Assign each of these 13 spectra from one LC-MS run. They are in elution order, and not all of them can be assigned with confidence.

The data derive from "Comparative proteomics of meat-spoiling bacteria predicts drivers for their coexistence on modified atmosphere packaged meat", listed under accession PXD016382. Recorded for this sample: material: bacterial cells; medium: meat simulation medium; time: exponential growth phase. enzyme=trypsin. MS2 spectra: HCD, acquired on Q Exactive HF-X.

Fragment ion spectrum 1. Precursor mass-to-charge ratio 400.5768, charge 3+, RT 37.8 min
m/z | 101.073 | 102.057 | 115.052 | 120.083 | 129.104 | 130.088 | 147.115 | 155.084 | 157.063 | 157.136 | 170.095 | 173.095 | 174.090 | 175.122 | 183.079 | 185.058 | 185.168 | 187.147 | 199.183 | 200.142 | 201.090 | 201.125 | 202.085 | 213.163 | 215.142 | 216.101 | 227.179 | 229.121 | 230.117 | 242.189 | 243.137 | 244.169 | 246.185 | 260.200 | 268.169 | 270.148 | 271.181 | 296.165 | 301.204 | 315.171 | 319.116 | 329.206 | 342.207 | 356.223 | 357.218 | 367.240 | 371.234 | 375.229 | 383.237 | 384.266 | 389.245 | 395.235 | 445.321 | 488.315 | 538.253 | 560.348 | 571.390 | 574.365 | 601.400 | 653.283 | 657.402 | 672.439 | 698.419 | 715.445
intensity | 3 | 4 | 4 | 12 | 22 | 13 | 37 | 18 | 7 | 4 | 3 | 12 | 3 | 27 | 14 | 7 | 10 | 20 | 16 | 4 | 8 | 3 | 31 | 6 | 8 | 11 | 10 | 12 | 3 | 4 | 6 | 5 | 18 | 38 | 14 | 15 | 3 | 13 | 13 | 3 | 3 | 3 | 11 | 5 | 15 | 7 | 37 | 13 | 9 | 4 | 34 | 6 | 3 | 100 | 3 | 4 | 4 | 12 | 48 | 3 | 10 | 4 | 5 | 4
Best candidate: TLTNLPN[Deamidated]GLKK (moderate)
Identified fragments: 129.104 y1-H2O, 130.088 y1-NH3, 147.115 y1, 187.147 a2, 215.142 b2, 329.206 y6^2+, 445.321 y4, 560.348 y5, 657.402 y6

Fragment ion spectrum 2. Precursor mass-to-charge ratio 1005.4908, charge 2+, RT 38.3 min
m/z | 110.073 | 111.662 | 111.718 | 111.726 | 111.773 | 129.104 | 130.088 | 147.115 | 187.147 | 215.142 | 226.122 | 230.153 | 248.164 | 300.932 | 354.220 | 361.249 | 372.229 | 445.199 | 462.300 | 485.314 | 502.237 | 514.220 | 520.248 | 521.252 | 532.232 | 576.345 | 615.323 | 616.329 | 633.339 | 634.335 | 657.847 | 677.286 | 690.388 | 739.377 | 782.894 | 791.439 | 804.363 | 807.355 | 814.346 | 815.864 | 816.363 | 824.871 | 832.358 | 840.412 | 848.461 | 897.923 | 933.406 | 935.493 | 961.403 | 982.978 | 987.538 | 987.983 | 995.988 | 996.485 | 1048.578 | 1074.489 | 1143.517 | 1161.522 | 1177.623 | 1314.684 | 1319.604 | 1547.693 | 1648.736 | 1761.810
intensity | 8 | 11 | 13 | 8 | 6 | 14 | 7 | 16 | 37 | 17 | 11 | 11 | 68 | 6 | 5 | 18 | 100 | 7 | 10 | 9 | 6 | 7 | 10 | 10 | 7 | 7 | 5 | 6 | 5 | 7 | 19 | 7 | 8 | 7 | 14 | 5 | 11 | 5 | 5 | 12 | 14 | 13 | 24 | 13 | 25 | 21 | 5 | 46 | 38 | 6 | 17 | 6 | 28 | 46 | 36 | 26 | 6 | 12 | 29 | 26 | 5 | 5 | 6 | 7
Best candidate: TIDDSYHELSGTNNTITK picked at isotope +1 (very strong)
Identified fragments: 110.073 imm(H), 129.104 y1-H2O, 130.088 y1-NH3, 147.115 y1, 187.147 a2, 215.142 b2, 230.153 y2-H2O, 248.164 y2, 361.249 y3, 445.199 b4, 462.300 y4, 514.220 b5-H2O, 532.232 b5, 576.345 y5, 657.847 y12^2+, 677.286 b6-H2O, 690.388 y6, 739.377 y13^2+, 782.894 y14^2+, 791.439 y7, 804.363 a7, 814.346 b7-H2O, 815.864 b15-H2O^2+, 816.363 b15-NH3^2+, 824.871 b15^2+, 832.358 b7, 840.412 y15^2+, 848.461 y8, 897.923 y16^2+, 933.406 a8, 935.493 y9, 961.403 b8, 995.988 prec-H2O^2+, 996.485 prec-NH3^2+, 1048.578 y10, 1074.489 b9, 1143.517 b10-H2O, 1161.522 b10, 1177.623 y11, 1314.684 y12, 1319.604 b12, 1547.693 b14, 1648.736 b15, 1761.810 b16

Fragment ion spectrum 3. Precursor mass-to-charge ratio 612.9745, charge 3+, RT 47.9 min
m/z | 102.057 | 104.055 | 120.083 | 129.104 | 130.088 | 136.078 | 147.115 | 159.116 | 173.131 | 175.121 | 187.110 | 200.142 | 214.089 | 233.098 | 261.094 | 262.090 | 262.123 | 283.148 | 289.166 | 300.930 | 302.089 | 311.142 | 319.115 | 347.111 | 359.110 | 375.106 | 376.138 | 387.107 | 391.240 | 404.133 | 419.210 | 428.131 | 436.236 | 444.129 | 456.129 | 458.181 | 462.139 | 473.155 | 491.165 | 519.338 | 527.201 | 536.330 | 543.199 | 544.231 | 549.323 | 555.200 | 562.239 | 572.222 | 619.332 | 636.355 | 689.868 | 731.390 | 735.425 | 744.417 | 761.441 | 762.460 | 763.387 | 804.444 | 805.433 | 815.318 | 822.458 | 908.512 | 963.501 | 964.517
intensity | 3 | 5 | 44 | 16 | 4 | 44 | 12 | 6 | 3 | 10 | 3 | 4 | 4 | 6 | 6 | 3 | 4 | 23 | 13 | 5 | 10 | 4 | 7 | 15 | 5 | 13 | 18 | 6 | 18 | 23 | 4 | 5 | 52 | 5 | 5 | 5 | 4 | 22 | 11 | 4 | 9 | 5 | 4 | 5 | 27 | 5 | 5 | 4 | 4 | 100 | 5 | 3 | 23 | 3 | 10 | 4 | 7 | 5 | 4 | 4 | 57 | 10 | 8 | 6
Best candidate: YFM[Oxidation]NENLFNQKPFK picked at isotope +1 (very strong)
Identified fragments: 102.057 imm(E), 104.055 imm(M), 120.083 imm(F), 129.104 y1-H2O, 130.088 y1-NH3, 136.078 imm(Y), 147.115 y1, 283.148 a2, 311.142 b2, 391.240 y3, 458.181 b3, 519.338 y4, 544.231 a4, 555.200 b4-NH3, 572.222 b4, 689.868 y11^2+, 731.390 y12-CH4SO^2+, 744.417 y6-NH3, 761.441 y6, 763.387 y12^2+, 815.318 b6, 908.512 y7

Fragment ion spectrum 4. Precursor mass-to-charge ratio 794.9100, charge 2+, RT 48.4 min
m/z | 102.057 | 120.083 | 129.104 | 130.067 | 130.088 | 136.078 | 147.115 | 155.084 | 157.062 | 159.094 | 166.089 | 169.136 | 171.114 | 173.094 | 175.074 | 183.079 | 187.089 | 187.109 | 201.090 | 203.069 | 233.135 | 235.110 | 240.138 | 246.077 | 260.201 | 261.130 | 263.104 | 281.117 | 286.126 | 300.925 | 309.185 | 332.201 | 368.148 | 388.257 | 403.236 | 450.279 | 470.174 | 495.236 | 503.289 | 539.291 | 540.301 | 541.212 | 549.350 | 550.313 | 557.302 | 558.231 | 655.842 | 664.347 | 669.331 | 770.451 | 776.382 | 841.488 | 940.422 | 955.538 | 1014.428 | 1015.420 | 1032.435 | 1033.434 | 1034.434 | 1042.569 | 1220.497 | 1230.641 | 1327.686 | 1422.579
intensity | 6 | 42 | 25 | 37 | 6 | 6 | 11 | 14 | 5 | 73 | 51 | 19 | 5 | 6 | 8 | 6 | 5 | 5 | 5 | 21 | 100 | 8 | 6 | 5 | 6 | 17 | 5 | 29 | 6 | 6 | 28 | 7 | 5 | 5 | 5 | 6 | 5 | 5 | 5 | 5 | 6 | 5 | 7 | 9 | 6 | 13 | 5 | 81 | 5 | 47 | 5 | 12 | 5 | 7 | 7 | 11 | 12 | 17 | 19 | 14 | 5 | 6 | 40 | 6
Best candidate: M[Oxidation]IPGMSNAPGLDQIK picked at isotope +1 (very strong)
Identified fragments: 129.104 y1-H2O, 130.088 y1-NH3, 147.115 y1, 233.135 a2, 260.201 y2, 261.130 b2, 286.126 int PGM, 388.257 y3, 503.289 y4, 664.347 y13^2+, 770.451 y7, 841.488 y8, 955.538 y9, 1042.569 y10, 1230.641 y12, 1327.686 y13

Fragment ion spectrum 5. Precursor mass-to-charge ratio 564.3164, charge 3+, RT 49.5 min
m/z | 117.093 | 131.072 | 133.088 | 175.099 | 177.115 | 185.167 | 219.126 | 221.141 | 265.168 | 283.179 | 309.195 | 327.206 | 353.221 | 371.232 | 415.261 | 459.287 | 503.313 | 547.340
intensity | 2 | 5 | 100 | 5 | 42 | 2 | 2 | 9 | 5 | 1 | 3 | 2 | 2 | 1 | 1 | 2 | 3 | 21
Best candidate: no reliable match

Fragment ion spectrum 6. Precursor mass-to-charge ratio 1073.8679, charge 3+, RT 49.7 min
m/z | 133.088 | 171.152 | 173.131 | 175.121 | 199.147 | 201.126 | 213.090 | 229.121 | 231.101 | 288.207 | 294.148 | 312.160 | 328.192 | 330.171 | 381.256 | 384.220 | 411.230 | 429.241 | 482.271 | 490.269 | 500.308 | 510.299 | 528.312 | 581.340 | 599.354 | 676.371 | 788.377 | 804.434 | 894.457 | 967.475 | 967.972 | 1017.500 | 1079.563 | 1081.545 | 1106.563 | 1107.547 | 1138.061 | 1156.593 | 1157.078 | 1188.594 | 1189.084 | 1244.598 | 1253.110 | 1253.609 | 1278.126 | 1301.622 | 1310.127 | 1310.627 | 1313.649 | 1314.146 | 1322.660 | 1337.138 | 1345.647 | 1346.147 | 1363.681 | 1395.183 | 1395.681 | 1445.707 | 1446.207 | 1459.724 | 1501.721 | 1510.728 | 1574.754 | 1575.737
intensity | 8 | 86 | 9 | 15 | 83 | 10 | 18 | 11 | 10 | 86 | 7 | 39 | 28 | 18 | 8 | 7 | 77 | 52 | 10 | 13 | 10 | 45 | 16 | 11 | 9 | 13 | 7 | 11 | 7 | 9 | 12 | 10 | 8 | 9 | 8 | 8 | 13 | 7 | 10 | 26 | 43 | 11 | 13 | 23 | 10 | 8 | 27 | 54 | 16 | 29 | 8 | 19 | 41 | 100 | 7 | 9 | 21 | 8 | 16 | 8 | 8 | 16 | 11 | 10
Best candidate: VVETVANETNQVM[Oxidation]LVDHNEFQQSVSDIR picked at isotope +2 (moderate); alternatively VVETVAN[Deamidated]ETNQVM[Oxidation]LVDHNEFQQSVSDIR picked at isotope +1 (very weak)
Deamidation and a 13C precursor both add about 1 Da.
Identified fragments under the best match: 171.152 a2, 173.131 int TV-CO, 175.121 y1, 199.147 b2, 201.126 int TV, 213.090 int ET-H2O, 229.121 int VE, 231.101 int ET, 288.207 y2, 312.160 int VET-H2O, 328.192 b3, 330.171 int VET, 411.230 b4-H2O, 429.241 b4, 490.269 y4, 510.299 b5-H2O, 528.312 b5, 581.340 b6-H2O, 599.354 b6, 676.371 y6, 804.434 y7, 967.475 y16^2+, 967.972 y16^2+ M+1, 1079.563 y9, 1138.061 y19^2+, 1188.594 y20^2+, 1244.598 y21-NH3^2+, 1253.110 y21^2+, 1253.609 y21^2+ M+1, 1278.126 y22-CH4SO^2+, 1301.622 y22-NH3^2+, 1310.127 y22^2+, 1310.627 y22^2+ M+1, 1313.649 y23-CH4SO^2+, 1314.146 y23-CH4SO^2+ M+1, 1322.660 y11, 1337.138 y23-NH3^2+, 1345.647 y23^2+, 1346.147 y23^2+ M+1, 1395.183 y24^2+, 1395.681 y24^2+ M+1, 1445.707 y25^2+, 1446.207 y25^2+ M+1, 1459.724 y12, 1501.721 y26-NH3^2+, 1574.754 y13

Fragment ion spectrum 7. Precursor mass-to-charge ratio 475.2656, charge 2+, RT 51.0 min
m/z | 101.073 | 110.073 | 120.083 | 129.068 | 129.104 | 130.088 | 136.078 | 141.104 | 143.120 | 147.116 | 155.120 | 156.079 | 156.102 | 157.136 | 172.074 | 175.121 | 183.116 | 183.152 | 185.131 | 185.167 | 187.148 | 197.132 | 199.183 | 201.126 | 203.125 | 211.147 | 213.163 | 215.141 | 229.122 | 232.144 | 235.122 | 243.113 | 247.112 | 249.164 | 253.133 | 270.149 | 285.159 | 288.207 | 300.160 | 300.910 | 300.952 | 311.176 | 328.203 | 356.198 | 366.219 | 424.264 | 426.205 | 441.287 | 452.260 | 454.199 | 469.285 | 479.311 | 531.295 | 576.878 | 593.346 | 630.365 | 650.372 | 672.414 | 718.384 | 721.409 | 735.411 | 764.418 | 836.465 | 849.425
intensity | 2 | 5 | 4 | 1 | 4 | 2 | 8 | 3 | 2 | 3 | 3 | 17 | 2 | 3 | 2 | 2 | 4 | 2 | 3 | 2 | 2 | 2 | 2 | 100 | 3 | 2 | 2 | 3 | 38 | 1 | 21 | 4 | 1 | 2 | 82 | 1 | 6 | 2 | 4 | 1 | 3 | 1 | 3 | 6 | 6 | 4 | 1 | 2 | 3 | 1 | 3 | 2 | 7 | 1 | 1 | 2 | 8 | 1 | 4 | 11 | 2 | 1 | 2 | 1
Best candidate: DLAGNLLPH (very strong)
Identified fragments: 101.073 int AG-CO, 110.073 imm(H), 129.068 int AG, 156.079 y1, 157.136 int LA-CO, 172.074 int GN, 183.152 int LP-CO, 185.131 int LA, 201.126 a2, 211.147 int LP, 229.122 b2, 235.122 y2-H2O, 243.113 int AGN, 253.133 y2, 285.159 int GNL, 300.160 b3, 356.198 int LAGN, 366.219 y3, 454.199 b5-NH3, 593.346 y5, 650.372 y6, 721.409 y7

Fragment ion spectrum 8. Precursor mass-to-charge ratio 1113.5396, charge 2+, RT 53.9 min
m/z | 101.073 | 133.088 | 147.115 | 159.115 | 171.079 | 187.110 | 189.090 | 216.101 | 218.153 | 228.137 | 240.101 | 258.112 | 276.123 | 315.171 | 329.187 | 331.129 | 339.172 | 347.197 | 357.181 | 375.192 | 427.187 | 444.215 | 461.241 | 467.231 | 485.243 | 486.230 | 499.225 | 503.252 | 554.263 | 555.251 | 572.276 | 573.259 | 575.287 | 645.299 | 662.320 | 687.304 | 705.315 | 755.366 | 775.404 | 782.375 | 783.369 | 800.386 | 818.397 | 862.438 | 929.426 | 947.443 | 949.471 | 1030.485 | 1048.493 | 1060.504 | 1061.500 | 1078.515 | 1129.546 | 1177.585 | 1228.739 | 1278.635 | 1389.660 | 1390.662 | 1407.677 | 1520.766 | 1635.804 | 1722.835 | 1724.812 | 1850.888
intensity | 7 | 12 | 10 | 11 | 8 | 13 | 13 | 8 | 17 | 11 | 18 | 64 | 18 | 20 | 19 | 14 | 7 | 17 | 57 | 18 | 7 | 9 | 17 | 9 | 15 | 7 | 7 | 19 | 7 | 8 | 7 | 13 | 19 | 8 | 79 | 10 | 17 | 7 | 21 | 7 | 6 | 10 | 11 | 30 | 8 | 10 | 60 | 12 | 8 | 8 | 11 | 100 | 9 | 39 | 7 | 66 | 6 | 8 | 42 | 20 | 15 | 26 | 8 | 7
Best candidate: STSVQSDLETVESSISNNEAK picked at isotope +1 (very strong)
Identified fragments: 101.073 imm(Q), 147.115 y1, 159.115 int SV-CO, 171.079 b2-H2O, 187.110 int SV, 189.090 b2, 216.101 int QS, 218.153 y2, 228.137 int VQ, 258.112 b3-H2O, 276.123 b3, 315.171 int SVQ, 329.187 y3-H2O, 331.129 int QSD, 347.197 y3, 357.181 b4-H2O, 375.192 b4, 444.215 y4-NH3, 461.241 y4, 485.243 b5-H2O, 486.230 b5-NH3, 503.252 b5, 572.276 b6-H2O, 573.259 b6-NH3, 575.287 y5, 662.320 y6, 687.304 b7-H2O, 705.315 b7, 775.404 y7, 800.386 b8-H2O, 818.397 b8, 862.438 y8, 929.426 b9-H2O, 947.443 b9, 949.471 y9, 1030.485 b10-H2O, 1048.493 b10, 1060.504 y10-H2O, 1061.500 y10-H2O M+1, 1078.515 y10, 1129.546 b11-H2O, 1177.585 y11, 1278.635 y12, 1389.660 y13-H2O, 1390.662 y13-NH3, 1407.677 y13, 1520.766 y14, 1635.804 y15, 1722.835 y16, 1850.888 y17

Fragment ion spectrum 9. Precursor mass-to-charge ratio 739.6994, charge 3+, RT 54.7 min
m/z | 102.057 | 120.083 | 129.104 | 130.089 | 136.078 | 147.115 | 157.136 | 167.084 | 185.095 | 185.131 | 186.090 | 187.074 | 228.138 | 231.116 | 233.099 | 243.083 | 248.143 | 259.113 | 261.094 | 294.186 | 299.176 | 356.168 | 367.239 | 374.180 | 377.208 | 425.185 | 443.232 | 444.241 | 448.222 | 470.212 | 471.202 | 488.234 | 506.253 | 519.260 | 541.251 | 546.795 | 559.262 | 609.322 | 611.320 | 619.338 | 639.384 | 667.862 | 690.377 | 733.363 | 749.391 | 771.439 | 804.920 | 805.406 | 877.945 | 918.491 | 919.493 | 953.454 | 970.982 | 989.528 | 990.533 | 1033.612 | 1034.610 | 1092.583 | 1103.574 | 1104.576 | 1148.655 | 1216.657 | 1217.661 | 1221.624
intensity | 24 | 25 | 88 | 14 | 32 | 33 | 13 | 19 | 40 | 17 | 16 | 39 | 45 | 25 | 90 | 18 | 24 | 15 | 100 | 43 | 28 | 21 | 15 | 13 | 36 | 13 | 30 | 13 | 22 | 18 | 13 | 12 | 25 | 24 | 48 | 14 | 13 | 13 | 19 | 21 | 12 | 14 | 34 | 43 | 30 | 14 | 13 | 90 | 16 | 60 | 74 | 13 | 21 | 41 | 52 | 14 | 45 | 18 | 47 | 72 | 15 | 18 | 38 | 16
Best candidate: QFGEEQYIEGEIDRVEFK picked at isotope +1 (strong)
Identified fragments: 102.057 imm(E), 120.083 imm(F), 129.104 y1-H2O, 130.089 y1-NH3, 136.078 imm(Y), 147.115 y1, 248.143 a2, 259.113 b2-NH3, 294.186 y2, 546.795 y9^2+, 611.320 y10^2+, 667.862 y11^2+, 733.363 prec-H2O^3+, 749.391 y12^2+, 877.945 y14^2+, 970.982 y16^2+, 1092.583 y9, 1221.624 y10

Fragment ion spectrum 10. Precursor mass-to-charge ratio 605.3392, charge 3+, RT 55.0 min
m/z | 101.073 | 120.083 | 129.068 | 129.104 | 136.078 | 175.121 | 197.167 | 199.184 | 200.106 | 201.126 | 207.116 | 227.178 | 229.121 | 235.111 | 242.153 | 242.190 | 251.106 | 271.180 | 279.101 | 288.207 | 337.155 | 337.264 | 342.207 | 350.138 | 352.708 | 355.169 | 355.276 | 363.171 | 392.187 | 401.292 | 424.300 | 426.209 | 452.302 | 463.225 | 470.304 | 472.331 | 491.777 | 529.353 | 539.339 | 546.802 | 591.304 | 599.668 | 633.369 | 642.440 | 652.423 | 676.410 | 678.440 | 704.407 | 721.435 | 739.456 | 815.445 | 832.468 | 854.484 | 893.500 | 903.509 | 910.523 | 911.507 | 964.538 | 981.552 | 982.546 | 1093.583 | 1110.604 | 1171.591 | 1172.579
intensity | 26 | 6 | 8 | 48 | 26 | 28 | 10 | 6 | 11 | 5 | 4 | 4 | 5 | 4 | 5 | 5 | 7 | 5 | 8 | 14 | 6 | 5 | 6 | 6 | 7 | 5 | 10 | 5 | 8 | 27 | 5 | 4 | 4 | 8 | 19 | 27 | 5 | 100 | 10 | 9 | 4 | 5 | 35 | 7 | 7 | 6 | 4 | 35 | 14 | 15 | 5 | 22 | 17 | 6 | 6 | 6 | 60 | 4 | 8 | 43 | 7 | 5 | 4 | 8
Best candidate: KLLDYAQAGDN[Ammonia-loss]IGALLR (moderate)
Identified fragments: 101.073 imm(Q), 129.068 int AG, 136.078 imm(Y), 175.121 y1, 199.184 int LL-CO, 200.106 int AQ, 201.126 int LD-CO, 207.116 int YA-CO, 227.178 int LL, 229.121 int LD, 235.111 int YA, 242.153 int IGA, 242.190 b2, 251.106 int DY-CO, 271.180 y2-NH3, 279.101 int DY, 288.207 y2, 337.264 b3-H2O, 342.207 int LLD, 350.138 int DYA, 352.708 b6^2+, 355.276 b3, 363.171 int YAQ, 392.187 int LDY, 401.292 y3, 463.225 int LDYA, 470.304 b4, 472.331 y4, 491.777 y10^2+, 529.353 y5, 546.802 y11-H2O^2+, 599.668 prec-NH3^3+, 633.369 b5, 642.440 y6, 676.410 a6, 704.407 b6, 739.456 y7, 815.445 b7-NH3, 832.468 b7, 854.484 y8, 893.500 y9-H2O, 903.509 b8, 911.507 y9, 964.538 y10-H2O, 982.546 y10, 1093.583 y11-NH3, 1110.604 y11, 1172.579 b11

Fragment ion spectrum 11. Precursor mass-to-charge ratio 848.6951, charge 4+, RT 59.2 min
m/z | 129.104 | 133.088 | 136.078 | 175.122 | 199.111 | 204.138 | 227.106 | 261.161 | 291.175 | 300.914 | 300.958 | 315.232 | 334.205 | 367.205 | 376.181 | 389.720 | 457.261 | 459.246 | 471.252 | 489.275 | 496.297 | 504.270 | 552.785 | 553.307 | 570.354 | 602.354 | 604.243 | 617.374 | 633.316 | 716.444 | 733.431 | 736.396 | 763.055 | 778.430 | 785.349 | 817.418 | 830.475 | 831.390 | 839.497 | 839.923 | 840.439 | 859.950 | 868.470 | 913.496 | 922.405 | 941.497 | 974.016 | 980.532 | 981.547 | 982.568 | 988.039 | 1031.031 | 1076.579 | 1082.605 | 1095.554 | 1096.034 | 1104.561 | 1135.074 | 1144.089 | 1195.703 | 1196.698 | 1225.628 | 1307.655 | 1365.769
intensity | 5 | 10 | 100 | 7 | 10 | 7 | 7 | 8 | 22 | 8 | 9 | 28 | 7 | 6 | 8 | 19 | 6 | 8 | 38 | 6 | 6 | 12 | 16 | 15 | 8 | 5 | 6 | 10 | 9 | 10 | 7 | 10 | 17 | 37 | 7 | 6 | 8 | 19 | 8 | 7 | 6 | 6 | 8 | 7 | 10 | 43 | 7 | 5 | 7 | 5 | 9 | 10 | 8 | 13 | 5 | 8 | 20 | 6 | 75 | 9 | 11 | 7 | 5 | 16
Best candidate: RLPEGPQYYPEDQVTDHPEYFIVSELIR picked at isotope +1 (strong)
Identified fragments: 136.078 imm(Y), 175.122 y1, 199.111 int PE-CO, 227.106 int PE, 389.720 b7^2+, 471.252 b8^2+, 496.297 b4, 552.785 b9^2+, 617.374 y5, 716.444 y6, 763.055 y19^3+, 778.430 b7, 817.418 y20^3+, 859.950 y14^2+, 913.496 a8, 941.497 b8, 1031.031 y17^2+, 1095.554 y18^2+, 1104.561 b9, 1135.074 y19-H2O^2+, 1144.089 y19^2+, 1225.628 y20^2+, 1365.769 y11

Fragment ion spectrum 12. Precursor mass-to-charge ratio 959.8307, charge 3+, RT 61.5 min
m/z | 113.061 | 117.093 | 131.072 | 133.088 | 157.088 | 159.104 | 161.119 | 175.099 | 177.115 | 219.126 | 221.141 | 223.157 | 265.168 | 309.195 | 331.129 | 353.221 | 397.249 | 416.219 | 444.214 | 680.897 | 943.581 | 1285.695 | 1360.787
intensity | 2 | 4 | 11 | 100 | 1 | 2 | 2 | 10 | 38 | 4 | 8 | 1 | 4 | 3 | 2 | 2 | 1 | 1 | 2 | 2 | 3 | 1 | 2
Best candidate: SADGLFNQELNTTVTPEEIVSHSFLK picked at isotope +1 (weak)
Identified fragments: 331.129 b4, 444.214 b5, 1285.695 y11

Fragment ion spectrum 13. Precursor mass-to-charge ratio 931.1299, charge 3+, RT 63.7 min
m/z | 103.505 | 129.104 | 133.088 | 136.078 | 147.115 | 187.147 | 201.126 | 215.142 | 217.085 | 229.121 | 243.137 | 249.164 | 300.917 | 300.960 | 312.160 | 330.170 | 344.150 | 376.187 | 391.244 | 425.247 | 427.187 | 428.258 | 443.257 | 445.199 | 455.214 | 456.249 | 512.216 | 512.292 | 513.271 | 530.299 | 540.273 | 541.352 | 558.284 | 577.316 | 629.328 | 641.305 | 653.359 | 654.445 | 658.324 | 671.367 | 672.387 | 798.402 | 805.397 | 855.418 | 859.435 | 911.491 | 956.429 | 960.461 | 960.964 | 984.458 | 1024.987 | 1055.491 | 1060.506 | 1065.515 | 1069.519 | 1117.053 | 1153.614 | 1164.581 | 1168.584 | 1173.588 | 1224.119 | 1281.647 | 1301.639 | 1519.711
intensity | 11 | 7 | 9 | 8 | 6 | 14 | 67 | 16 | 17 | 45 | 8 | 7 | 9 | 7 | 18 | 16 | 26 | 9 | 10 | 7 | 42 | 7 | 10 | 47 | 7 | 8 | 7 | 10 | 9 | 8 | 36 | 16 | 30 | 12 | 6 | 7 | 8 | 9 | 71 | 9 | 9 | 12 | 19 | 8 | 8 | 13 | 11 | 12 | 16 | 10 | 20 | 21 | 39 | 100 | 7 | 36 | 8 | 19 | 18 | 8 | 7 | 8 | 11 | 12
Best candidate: DLDTLLAESDVVSMHVPYFPGQNDK picked at isotope +1 (very strong)
Identified fragments: 129.104 y1-H2O, 136.078 imm(Y), 147.115 y1, 187.147 int TL-CO, 201.126 a2, 215.142 int TL, 217.085 int DT, 229.121 b2, 312.160 int LDT-H2O, 330.170 int LDT, 344.150 b3, 376.187 y3, 427.187 b4-H2O, 443.257 int LDTL, 445.199 b4, 455.214 int VSMH, 512.216 int PGQND, 540.273 b5-H2O, 558.284 b5, 641.305 y6-NH3, 653.359 b6-H2O, 658.324 y6, 671.367 b6, 805.397 y7, 859.435 y15^2+, 960.461 y17^2+, 960.964 y17^2+ M+1, 1024.987 y18^2+, 1055.491 b10-H2O, 1060.506 y19^2+, 1065.515 y9, 1117.053 y20^2+, 1164.581 y10, 1173.588 y21^2+, 1224.119 y22^2+, 1301.639 y11, 1519.711 y13